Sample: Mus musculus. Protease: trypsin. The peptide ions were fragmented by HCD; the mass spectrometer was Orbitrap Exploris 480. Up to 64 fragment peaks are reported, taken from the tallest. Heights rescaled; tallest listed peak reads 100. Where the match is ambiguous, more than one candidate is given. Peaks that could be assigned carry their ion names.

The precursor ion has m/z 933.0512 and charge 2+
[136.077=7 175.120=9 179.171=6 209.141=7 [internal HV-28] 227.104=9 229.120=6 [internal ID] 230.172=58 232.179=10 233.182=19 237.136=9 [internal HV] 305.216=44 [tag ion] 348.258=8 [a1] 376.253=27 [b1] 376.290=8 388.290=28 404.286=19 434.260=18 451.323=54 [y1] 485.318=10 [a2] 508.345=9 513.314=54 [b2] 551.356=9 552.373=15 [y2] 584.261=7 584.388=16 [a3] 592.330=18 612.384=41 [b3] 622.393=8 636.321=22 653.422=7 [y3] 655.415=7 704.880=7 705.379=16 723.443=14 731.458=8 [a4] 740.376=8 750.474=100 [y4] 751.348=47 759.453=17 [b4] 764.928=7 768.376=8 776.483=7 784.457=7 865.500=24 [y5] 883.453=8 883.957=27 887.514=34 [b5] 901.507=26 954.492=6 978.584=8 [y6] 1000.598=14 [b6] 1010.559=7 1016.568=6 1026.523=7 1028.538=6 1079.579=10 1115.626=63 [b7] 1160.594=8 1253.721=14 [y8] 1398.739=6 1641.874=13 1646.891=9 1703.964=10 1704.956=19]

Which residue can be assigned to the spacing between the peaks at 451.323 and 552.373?
Here the gap is 101.050, a match for threonine (T) with its residue mass of 101.048.

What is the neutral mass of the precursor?
Evaluating 2 × (m/z − 1.00728) gives 1864.088 Da.

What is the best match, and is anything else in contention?
#1 [+304.2071]-AHVFQIDPTTK[+304.2071] (prob. 99%)

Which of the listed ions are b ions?
b1, b2, b3, b4, b5, b6 and b7.

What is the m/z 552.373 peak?
At m/z 552.373 the ion is y2, which denotes the last 2 residues (TK), charge 1+.